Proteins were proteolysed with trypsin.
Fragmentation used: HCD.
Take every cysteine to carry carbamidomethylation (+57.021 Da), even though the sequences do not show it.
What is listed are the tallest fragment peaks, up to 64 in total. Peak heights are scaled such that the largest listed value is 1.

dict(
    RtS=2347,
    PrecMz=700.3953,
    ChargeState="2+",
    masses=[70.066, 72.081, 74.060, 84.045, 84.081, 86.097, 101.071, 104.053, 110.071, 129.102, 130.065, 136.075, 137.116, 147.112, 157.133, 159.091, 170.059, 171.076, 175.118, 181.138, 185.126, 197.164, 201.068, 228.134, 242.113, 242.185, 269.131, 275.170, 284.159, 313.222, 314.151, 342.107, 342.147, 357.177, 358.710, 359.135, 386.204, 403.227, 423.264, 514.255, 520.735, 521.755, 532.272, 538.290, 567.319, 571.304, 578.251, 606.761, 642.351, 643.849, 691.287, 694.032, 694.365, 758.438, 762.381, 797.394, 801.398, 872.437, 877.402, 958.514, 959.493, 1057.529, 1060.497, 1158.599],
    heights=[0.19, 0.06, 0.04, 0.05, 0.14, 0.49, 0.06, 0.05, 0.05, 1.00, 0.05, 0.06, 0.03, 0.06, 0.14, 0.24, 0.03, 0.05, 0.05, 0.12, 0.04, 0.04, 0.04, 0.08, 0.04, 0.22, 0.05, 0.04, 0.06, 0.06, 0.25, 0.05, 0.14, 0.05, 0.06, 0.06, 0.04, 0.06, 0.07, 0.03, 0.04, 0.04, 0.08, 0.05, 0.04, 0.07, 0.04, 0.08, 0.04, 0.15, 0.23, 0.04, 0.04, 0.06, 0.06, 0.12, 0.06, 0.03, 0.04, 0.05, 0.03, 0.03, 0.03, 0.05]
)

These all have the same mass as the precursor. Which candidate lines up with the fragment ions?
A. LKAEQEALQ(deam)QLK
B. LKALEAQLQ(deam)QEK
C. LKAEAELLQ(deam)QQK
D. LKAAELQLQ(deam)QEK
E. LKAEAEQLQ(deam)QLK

Answer: C

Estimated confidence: 0.98
Assigned peaks: 84.045: Imm-E-H2O | 84.081: Imm-K-NH3 | 86.097: Imm-L/I | 101.071: Imm-Q | 129.102: y1-H2O | 147.112: y1 | 242.185: b2 | 275.170: y2 | 313.222: b3 | 386.204: y3-NH3 | 403.227: y3 | 532.272: y4 | 643.849: y11²⁺ | 758.438: y6 | 958.514: y8 | 1158.599: y10